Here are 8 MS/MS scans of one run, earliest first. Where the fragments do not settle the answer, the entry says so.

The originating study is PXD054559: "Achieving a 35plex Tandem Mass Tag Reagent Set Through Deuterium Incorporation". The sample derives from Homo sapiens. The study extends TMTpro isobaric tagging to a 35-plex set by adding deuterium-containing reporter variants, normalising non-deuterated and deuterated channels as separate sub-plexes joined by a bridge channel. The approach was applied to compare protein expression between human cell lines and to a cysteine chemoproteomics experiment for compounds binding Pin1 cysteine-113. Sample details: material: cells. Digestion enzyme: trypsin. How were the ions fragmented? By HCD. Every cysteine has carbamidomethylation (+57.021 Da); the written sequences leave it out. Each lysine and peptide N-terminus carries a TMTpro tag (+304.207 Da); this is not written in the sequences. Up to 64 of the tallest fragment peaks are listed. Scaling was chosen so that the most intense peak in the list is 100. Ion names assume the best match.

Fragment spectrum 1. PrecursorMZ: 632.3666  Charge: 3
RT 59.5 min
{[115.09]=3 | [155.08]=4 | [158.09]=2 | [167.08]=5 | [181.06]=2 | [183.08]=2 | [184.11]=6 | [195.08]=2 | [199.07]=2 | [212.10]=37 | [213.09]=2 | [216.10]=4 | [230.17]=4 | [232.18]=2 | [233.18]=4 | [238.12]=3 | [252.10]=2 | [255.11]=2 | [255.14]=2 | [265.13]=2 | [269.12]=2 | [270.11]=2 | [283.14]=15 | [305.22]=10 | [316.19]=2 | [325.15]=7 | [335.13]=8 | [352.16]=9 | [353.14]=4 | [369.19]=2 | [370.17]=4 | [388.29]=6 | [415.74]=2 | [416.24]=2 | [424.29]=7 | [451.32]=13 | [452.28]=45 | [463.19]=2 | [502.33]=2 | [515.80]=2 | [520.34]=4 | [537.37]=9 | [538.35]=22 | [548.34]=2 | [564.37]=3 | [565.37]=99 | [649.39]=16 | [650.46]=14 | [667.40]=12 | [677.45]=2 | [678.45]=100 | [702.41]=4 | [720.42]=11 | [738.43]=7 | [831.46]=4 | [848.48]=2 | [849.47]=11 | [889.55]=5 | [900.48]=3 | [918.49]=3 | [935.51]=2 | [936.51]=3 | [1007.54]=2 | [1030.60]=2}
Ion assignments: -
Match: unknown
Measured neutral mass: 1894.078 Da

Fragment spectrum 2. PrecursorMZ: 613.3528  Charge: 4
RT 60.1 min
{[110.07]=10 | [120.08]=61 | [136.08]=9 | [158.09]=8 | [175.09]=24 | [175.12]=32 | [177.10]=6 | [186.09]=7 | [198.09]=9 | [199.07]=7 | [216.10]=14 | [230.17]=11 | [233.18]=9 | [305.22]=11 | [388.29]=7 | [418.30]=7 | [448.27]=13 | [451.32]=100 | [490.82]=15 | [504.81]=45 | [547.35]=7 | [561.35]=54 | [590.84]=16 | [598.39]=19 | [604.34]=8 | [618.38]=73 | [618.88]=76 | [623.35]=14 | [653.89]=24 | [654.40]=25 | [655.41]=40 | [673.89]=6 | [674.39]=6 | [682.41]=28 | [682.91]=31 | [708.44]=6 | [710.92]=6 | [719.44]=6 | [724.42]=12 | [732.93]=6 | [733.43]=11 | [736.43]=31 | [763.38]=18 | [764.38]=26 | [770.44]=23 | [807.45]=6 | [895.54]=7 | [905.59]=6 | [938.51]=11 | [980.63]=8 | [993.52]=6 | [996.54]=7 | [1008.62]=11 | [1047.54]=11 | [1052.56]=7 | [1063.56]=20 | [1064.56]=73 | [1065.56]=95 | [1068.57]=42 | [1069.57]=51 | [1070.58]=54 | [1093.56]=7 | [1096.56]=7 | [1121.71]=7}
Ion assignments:
* 120.08 = imm. F
* 136.08 = imm. Y
* 158.09 = int(NA-CO)
* 186.09 = int(NA)
* 198.09 = int(TN-H2O)
* 216.10 = int(TN)
* 305.22 = cleaved tag
* 448.27 = b5^2+
* 451.32 = y1
* 504.81 = b6^2+
* 561.35 = b7^2+
* 598.39 = y2
* 618.38 = b8^2+
* 618.88 = b8^2+ 13C
* 653.89 = b9^2+
* 654.40 = b9^2+ 13C
* 655.41 = y3
* 673.89 = b10-NH3^2+
* 674.39 = b10-NH3^2+ 13C
* 682.41 = b10^2+
* 682.91 = b10^2+ 13C
* 724.42 = b11-NH3^2+
* 732.93 = b11^2+
* 733.43 = b11^2+ 13C
* 770.44 = y4
* 895.54 = b5
* 980.63 = a6
* 1008.62 = b6
* 1068.57 = y7-H2O
* 1069.57 = y7-H2O 13C
* 1070.58 = y7-H2O 13C2
* 1121.71 = b7
Match: RVYATILNAGTNTDGFK selected as M+1 [firm]
Chemical formula: C97[13C]14H179N25[15N]4O32; From protein: Fatty acid synthase (FASN, P49327); Location: 241-257; Measured neutral mass: 2449.382 Da (M+1 peak)

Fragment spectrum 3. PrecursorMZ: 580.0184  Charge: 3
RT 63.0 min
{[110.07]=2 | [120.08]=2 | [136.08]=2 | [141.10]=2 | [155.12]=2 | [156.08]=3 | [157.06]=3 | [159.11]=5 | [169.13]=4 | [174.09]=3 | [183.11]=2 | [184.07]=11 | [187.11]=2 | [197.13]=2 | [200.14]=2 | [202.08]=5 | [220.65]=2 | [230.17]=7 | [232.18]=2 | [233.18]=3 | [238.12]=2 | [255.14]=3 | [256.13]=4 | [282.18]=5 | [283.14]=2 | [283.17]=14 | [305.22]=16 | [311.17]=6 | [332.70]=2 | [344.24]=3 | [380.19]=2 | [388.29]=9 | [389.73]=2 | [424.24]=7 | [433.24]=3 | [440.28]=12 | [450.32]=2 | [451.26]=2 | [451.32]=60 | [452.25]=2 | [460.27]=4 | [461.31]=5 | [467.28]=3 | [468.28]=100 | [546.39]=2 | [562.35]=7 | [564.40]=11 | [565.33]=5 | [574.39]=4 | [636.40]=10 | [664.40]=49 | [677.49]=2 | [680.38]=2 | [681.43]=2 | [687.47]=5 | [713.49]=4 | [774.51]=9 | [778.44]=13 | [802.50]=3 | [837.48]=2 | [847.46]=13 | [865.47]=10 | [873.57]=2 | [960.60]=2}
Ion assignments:
* 136.08 = imm. Y
* 159.11 = int(SV-CO)
* 169.13 = int(PV-CO)
* 174.09 = int(NS-CO)
* 184.07 = int(NS-H2O)
* 187.11 = int(SV)
* 197.13 = int(PV)
* 202.08 = int(NS)
* 305.22 = cleaved tag
* 311.17 = int(PVN)
* 440.28 = a1
* 451.32 = y1
* 468.28 = b1
* 546.39 = y2-H2O
* 564.40 = y2
* 565.33 = b2
* 636.40 = a3
* 664.40 = b3
* 677.49 = y3
* 774.51 = y4
* 778.44 = b4
* 837.48 = a5
* 847.46 = b5-H2O
* 865.47 = b5
* 873.57 = y5
* 960.60 = y6
Match: YPVNSVN[Ammonia-loss]ILK [fair]
Measured neutral mass: 1737.033 Da

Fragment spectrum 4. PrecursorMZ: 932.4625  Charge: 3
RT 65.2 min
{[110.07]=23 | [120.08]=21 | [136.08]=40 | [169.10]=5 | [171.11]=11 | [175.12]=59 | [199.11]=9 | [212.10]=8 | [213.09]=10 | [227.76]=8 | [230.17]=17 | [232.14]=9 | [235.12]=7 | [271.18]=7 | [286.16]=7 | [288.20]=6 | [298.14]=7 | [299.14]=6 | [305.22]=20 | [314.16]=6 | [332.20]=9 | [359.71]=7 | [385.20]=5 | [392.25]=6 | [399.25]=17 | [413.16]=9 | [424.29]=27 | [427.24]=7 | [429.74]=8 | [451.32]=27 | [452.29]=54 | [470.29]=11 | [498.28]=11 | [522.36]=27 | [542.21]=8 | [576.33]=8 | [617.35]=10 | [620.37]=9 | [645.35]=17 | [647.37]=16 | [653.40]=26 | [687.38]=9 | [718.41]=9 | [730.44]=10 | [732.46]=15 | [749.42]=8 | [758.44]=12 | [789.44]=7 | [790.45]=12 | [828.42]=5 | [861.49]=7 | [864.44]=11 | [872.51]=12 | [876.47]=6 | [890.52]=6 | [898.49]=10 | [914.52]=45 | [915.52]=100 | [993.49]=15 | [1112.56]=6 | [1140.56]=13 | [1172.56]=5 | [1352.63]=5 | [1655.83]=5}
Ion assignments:
* 110.07 = imm. H
* 120.08 = imm. F
* 298.14 = int(PAE)
* 305.22 = cleaved tag
* 413.16 = int(PAED)
* 424.29 = a1
* 451.32 = y1
* 452.29 = b1
* 522.36 = y2
* 542.21 = int(PAEDE)
* 620.37 = b3
* 653.40 = y3
* 749.42 = b4
* 790.45 = y4
* 828.42 = y12^2+
* 864.44 = b5
* 993.49 = b6
* 1112.56 = a7
* 1140.56 = b7
* 1172.56 = y18^2+
* 1352.63 = b9
* 1655.83 = y12
Match: FPAEDEFPDLSAH[Oxidation]N[Deamidated]NHMAK [fair] / FPAEDEFPDLSAHN[Deamidated]NHM[Oxidation]AK [speculative] / FPAEDEFPDLSAHN[Deamidated]NH[Oxidation]MAK [speculative] / FPAEDEFPDLSAHNN[Deamidated]HM[Oxidation]AK [speculative]
From protein: Creatine kinase B-type (CKB, P12277); Location: 14-32; Measured neutral mass: 2794.366 Da

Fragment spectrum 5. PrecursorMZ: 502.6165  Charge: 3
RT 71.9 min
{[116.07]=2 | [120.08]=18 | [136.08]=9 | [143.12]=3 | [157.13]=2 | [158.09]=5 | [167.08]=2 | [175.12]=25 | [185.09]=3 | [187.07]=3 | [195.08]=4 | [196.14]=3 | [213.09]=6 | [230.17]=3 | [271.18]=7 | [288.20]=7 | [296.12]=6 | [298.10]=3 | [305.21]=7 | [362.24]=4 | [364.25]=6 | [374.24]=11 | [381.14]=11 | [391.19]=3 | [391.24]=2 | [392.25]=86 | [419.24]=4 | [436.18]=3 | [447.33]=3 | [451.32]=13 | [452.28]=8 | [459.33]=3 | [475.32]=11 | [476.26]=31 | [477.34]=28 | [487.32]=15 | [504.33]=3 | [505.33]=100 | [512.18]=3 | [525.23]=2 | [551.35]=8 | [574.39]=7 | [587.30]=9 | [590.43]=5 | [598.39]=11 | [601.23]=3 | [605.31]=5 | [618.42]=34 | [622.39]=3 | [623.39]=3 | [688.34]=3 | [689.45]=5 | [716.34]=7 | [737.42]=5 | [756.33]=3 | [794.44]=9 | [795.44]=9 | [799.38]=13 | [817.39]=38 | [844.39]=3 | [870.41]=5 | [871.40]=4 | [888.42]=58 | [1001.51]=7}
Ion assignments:
* 158.09 = y1-NH3
* 175.12 = y1
* 185.09 = int(ET[Dehydrated]-CO)
* 187.07 = int(EG)
* 195.08 = int(ET[Dehydrated]-H2O)
* 213.09 = int(ET[Dehydrated])
* 271.18 = y2-NH3
* 288.20 = y2
* 305.21 = cleaved tag
* 364.25 = a1
* 392.25 = b1
* 419.24 = y3
* 476.26 = y4
* 477.34 = a2
* 487.32 = b2-H2O
* 505.33 = b2
* 587.30 = y5-H2O
* 605.31 = y5
* 618.42 = b3
* 688.34 = y6
* 689.45 = b4
* 799.38 = y7-H2O
* 817.39 = y7
* 870.41 = y8-H2O
* 871.40 = y8-NH3
* 888.42 = y8
* 1001.51 = y9
Match: SILAET[Dehydrated]EGMLR [fair] / SILAE[Dehydrated]TEGMLR [speculative]
From protein: Ribosome-binding protein 1 (RRBP1, Q9P2E9); Location: 1133-1143; Measured neutral mass: 1504.828 Da

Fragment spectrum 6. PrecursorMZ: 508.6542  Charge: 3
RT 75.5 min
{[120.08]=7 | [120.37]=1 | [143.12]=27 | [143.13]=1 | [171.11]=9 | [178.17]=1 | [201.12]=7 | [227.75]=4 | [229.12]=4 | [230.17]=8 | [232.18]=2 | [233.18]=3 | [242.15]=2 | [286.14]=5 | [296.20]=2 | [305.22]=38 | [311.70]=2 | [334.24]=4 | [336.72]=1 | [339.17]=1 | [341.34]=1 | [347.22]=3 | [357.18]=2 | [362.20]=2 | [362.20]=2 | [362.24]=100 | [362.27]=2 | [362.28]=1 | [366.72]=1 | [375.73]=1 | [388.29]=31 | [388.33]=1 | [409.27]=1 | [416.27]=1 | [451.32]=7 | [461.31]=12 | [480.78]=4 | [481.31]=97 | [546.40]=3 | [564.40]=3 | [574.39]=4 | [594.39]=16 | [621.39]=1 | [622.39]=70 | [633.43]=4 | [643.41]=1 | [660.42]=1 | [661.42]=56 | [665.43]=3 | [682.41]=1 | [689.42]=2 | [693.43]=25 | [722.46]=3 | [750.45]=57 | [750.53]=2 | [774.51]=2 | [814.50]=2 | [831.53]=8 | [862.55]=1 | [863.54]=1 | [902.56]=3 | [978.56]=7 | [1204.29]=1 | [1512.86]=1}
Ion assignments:
* 120.08 = imm. F
* 143.12 = int(GI-CO)
* 171.11 = int(GI)
* 242.15 = int(IAG)
* 305.22 = cleaved tag
* 334.24 = a1
* 339.17 = int(AGID[Dehydrated])
* 362.24 = b1
* 416.27 = y5^2+
* 451.32 = y1
* 481.31 = a2
* 546.40 = y2-H2O
* 564.40 = y2
* 594.39 = a3
* 622.39 = b3
* 643.41 = y3-H2O
* 661.42 = y3
* 665.43 = a4
* 693.43 = b4
* 722.46 = a5
* 750.45 = b5
* 774.51 = y4
* 814.50 = y5-NH3
* 831.53 = y5
* 863.54 = b6
* 902.56 = y6
Match: GFIAGID[Dehydrated]LK [good]
Chemical formula: C60[13C]14H120N12[15N]4O17; From protein: Probable ATP-dependent RNA helicase DDX23 (DDX23, Q9BUQ8); Location: 302-310; Measured neutral mass: 1522.941 Da

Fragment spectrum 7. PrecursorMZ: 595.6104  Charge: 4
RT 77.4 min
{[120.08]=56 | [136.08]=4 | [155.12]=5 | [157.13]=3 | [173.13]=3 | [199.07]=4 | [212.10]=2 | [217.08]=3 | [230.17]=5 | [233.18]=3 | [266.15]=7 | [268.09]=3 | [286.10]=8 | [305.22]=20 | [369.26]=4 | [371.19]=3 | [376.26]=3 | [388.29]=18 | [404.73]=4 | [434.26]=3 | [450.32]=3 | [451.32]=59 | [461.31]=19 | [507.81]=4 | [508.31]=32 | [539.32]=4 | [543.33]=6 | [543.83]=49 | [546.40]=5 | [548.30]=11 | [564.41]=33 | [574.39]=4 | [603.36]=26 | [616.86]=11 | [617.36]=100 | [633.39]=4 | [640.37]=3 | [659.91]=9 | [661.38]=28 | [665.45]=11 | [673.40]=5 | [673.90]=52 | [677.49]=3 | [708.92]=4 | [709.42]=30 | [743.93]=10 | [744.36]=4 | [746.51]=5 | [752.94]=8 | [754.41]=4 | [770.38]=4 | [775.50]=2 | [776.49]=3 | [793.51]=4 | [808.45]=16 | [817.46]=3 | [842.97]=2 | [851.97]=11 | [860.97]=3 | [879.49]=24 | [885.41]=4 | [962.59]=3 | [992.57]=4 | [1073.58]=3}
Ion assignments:
* 120.08 = imm. F
* 136.08 = imm. Y
* 199.07 = int(ES[Dehydrated])
* 217.08 = int(SE)
* 268.09 = int(SES[Dehydrated]-H2O)
* 286.10 = int(SES[Dehydrated])
* 305.22 = cleaved tag
* 369.26 = b1^2+
* 451.32 = y1
* 508.31 = b3^2+
* 543.83 = b4^2+
* 546.40 = y2-H2O
* 564.41 = y2
* 617.36 = b5^2+
* 673.90 = b6^2+
* 677.49 = y3
* 709.42 = b7^2+
* 743.93 = b8-H2O^2+
* 746.51 = y4
* 752.94 = b8^2+
* 808.45 = b9-H2O^2+
* 817.46 = b9^2+
* 842.97 = b10-H2O^2+
* 851.97 = b10^2+
* 962.59 = y6
Match: KYDAFLASES[Dehydrated]LIK [fair] / KYDAFLAS[Dehydrated]ESLIK [speculative] / KYDAFLASE[Dehydrated]SLIK [speculative]
From protein: Large ribosomal subunit protein uL1 (RPL10A, P62906); Location: 106-118; Measured neutral mass: 2378.412 Da

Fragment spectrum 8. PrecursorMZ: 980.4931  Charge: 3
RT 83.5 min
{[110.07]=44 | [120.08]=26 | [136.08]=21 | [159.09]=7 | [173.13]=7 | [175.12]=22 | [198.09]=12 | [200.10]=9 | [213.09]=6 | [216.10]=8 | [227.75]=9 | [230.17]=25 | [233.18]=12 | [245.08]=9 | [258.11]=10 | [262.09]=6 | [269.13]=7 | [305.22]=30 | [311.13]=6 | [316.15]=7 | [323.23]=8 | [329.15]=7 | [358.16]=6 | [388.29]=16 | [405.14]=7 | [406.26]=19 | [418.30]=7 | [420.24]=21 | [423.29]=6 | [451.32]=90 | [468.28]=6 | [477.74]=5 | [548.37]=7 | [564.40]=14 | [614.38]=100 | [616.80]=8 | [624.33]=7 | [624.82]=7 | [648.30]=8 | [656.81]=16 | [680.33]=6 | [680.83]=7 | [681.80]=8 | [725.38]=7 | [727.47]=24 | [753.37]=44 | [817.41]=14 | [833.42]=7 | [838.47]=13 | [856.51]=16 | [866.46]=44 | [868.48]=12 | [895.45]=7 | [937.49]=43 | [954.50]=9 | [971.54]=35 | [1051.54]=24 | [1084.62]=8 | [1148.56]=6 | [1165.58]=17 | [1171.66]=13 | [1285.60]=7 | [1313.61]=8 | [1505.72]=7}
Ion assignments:
* 136.08 = imm. Y
* 159.09 = imm. W
* 198.09 = int(QS-H2O)
* 200.10 = int(AQ)
* 216.10 = int(QS)
* 245.08 = int(DE)
* 258.11 = int(QE)
* 262.09 = int(NM[Oxidation])
* 305.22 = cleaved tag
* 311.13 = int(QEA-H2O)
* 316.15 = int(SID)
* 329.15 = int(QEA)
* 358.16 = int(IDE)
* 405.14 = int(M[Oxidation]QE)
* 406.26 = b1
* 420.24 = y4-NH3^2+
* 451.32 = y1
* 614.38 = y2
* 624.33 = b2
* 725.38 = a3
* 727.47 = y3
* 753.37 = b3
* 838.47 = a4
* 856.51 = y4
* 866.46 = b4
* 937.49 = b5
* 954.50 = y5-NH3
* 971.54 = y5
* 1051.54 = b6
* 1084.62 = y6
* 1148.56 = b7-NH3
* 1165.58 = b7
* 1171.66 = y7
* 1505.72 = b10-CH4SO
Match: TW[Dioxidation]ELANNM[Oxidation]QEAQSIDEIYK [good]
Chemical formula: C115[13C]14H201N27[15N]4O44S; From protein: COP9 signalosome complex subunit 5 (COPS5, Q92905); Location: 12-30; Measured neutral mass: 2938.457 Da